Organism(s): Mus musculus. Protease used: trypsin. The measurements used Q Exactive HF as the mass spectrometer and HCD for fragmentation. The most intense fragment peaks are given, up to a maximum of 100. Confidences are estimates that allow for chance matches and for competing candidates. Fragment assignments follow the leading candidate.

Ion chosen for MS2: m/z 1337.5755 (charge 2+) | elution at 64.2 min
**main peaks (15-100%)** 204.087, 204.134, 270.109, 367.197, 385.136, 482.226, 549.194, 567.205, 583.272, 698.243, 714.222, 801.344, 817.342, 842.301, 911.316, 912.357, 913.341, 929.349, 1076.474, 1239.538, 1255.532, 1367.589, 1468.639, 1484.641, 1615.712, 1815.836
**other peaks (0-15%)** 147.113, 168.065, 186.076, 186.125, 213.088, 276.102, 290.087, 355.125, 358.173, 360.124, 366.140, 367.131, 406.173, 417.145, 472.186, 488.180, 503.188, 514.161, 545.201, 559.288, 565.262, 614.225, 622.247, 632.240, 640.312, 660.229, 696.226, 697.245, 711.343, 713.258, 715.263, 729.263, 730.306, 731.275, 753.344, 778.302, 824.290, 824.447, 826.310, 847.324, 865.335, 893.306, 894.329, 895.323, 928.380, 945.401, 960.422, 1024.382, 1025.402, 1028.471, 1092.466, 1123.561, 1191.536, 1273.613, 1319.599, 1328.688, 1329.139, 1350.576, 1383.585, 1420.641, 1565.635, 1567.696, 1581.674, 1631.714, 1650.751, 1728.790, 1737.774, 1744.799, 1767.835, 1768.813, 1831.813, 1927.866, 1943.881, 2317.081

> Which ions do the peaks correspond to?
y1 at 147.113, y2-H2O at 186.125, y2 at 204.134, int DGP at 270.109, b4-NH3 at 355.125, y3 at 367.197, int DGPD at 385.136, int PDMQ at 472.186, y4 at 482.226, y5-H2O at 565.262, b6-NH3 at 567.205, y5 at 583.272, b7-NH3 at 698.243, b7 at 715.263, y6 at 730.306, y7-CH4SO at 753.344, y7 at 817.342, b8-NH3 at 826.310, b9-H2O at 912.357, b9-NH3 at 913.341, y8-NH3 at 928.380, y8 at 945.401, y9-CH4SO at 1028.471, y9 at 1092.466, y10-CH4SO at 1191.536, y10 at 1255.532, y11-CH4SO at 1319.599, y11 at 1383.585, y12-CH4SO at 1420.641, y12 at 1484.641, y13 at 1631.714, y14 at 1744.799, y15-CH4SO at 1767.835, y15 at 1831.813

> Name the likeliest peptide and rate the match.
QADGPDMQSLFTQYFQSM(+15.99)TDYGK - 95%